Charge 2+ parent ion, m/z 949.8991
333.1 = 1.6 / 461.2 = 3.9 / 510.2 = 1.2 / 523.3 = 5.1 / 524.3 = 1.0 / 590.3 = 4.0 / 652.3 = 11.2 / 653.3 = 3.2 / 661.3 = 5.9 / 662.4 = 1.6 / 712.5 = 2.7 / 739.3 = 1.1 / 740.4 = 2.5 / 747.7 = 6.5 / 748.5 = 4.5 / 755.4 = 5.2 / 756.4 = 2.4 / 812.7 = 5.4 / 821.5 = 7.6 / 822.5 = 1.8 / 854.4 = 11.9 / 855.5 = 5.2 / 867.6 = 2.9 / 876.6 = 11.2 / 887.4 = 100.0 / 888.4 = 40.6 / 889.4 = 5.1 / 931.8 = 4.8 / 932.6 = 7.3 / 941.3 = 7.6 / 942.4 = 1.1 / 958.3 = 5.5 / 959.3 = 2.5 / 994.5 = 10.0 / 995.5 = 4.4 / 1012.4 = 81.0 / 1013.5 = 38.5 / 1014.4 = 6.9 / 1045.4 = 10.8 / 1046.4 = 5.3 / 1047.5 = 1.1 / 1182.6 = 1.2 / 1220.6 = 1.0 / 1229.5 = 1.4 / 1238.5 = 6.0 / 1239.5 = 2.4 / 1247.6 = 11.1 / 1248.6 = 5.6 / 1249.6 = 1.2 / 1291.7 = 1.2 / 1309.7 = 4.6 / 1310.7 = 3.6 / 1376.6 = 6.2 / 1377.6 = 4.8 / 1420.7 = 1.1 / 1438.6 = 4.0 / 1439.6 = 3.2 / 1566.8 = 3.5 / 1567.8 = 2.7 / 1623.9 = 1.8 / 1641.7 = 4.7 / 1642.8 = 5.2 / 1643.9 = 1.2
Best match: M(ox)QKQEENM(ox)WEQEEK
Match probability: 0.75
Lower-ranked matches: AADPPAENSSAPEAEQGGAE isolated at M+1 (0.10)
Precursor neutral mass: 1897.784 Da
Explained peaks (best match): 661.3 b5, 876.6 y13^2, 887.4 b7-NH3, 888.4 b7-NH3 13C, 1238.5 y9, 1239.5 y9 13C

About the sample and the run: Organisms in this study: Homo sapiens and Mus musculus. Recorded for this sample: method: CID, ion trap MS/MS peak list (MaxQuant). For digestion, trypsin was used. Fragments were measured at unit resolution, so match them within 0.5 m/z.